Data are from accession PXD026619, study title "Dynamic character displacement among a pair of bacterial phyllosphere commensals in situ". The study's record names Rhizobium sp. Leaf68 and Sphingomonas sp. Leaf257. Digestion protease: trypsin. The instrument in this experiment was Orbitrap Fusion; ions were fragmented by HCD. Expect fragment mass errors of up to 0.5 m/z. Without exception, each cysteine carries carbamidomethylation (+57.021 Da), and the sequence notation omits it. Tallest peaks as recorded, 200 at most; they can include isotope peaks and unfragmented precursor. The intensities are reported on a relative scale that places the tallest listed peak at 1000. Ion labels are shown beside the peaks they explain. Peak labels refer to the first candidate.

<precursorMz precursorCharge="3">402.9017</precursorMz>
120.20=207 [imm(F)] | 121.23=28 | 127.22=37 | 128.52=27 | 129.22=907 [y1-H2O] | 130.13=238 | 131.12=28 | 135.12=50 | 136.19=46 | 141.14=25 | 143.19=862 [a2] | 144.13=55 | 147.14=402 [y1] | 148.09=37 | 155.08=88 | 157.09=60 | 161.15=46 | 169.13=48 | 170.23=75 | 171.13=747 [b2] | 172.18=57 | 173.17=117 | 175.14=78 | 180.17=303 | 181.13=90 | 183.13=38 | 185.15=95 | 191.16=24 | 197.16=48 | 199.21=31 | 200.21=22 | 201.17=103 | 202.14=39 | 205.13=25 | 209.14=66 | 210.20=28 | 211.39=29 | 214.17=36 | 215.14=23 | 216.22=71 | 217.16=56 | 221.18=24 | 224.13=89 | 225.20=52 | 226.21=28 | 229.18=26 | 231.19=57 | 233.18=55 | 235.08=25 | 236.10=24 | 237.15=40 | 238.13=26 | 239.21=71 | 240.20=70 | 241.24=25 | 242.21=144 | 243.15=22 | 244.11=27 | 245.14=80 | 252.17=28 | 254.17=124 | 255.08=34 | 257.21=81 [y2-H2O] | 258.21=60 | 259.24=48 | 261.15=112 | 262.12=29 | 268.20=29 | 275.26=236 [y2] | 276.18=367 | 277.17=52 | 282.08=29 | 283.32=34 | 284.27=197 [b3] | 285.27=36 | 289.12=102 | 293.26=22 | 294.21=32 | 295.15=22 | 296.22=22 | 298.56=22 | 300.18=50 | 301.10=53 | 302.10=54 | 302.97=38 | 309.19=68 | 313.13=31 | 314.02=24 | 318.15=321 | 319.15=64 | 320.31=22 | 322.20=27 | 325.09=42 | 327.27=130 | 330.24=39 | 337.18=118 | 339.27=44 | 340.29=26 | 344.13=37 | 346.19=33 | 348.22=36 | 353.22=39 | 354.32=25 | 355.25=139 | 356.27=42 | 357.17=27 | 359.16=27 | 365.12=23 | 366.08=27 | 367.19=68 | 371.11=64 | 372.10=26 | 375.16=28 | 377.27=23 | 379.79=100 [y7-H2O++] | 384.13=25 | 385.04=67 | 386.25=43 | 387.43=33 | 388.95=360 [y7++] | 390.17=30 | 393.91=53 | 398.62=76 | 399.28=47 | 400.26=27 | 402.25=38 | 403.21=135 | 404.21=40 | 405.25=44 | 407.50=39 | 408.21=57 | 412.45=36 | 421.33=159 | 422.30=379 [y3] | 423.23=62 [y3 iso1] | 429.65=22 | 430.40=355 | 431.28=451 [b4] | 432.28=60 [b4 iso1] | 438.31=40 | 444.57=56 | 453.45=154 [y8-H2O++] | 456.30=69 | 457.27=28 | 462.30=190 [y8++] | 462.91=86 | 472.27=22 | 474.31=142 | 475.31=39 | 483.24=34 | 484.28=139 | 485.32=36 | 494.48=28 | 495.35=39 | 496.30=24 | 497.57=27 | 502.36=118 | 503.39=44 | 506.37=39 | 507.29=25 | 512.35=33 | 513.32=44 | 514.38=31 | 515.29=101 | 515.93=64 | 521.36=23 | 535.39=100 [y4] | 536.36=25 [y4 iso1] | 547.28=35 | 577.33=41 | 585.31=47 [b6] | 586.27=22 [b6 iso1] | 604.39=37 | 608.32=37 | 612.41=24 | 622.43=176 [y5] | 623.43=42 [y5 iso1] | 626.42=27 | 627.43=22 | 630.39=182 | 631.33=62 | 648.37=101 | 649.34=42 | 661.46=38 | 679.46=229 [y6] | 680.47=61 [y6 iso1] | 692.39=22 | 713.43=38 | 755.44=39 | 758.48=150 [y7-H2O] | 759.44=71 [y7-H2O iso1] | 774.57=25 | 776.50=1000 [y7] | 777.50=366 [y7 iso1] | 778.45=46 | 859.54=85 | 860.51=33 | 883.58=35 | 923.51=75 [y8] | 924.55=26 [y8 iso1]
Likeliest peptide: IGIM(+15.99)PGSIFKK
Chance of being right: 99%
Monoisotopic mass: 1205.6842 Da; Mass error: -0.8 ppm; Matched intensity: 44%; Backbone bonds with an ion: 9 of 10; Protein match: Succinate--CoA ligase subunit alpha (sucD, A0ABU5LLZ6)